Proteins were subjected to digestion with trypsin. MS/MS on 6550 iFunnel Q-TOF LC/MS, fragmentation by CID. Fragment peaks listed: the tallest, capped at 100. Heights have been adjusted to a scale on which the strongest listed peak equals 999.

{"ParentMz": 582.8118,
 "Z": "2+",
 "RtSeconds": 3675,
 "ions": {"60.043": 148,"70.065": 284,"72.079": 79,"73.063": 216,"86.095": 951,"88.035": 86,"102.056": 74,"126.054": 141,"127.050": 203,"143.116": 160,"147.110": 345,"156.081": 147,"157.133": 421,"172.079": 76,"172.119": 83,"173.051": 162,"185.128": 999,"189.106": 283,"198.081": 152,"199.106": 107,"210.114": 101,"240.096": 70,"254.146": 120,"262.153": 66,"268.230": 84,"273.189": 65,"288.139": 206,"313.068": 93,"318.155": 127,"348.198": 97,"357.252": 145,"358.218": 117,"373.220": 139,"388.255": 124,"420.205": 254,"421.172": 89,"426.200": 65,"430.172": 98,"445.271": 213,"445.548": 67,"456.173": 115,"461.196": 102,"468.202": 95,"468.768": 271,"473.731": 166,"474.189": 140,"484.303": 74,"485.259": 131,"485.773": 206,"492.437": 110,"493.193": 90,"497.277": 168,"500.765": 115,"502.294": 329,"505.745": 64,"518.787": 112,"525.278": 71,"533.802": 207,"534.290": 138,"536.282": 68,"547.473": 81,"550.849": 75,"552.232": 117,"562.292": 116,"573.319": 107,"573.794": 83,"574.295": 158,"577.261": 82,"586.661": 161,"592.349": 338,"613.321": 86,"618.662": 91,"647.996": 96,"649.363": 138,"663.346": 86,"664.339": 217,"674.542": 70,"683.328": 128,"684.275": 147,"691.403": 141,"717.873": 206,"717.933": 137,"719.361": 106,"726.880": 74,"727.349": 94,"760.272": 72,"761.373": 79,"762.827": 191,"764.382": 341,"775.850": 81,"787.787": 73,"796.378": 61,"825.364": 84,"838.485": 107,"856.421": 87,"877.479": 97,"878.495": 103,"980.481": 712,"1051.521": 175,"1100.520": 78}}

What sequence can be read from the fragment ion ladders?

The neutral mass of the precursor (m/z 582.8118, 2+) is 1163.609 Da.

y ladder, starting at 19.018 for water plus a proton, read from the C-terminus:
y1 147.110: +128.092 = K
y3 388.255: +241.145 = a gap that fits L/I + Q (order open)
y4 502.294: +114.039 = N
y5 649.363: +147.069 = F
y6 764.382: +115.019 = D
y7 877.479: +113.097 = L/I
y8 980.481: +103.002 = C
y9 1051.521: +71.040 = A
From the last y ion up to MH+: 113.10 = L/I

With a proton (1.007) as the starting point, the b ladder from the N-terminus reads:
b2 185.128: +184.121 = a gap that fits A + L/I (order open)
b3 288.139: +103.011 = C

Putting the steps together: LACLDFN{241.145}K. This is not a full sequence. L stands for leucine or isoleucine, which have the same mass.

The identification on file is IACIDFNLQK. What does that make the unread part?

Gap 241.145 -> LQ (241.143)
Peptide mass: 1163.601 Da (calculated).

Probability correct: 99%
Assignments: 147.110 [y1]; 388.255 [y3]; 502.294 [y4]; 649.363 [y5]; 764.382 [y6]; 877.479 [y7]; 980.481 [y8]; 1051.521 [y9]; 185.128 [b2]; 288.139 [b3]; 157.133 [a2]; 573.794 [p-H2O^2]; 574.295 [p-NH3^2]; 86.095 [imm(L/I)]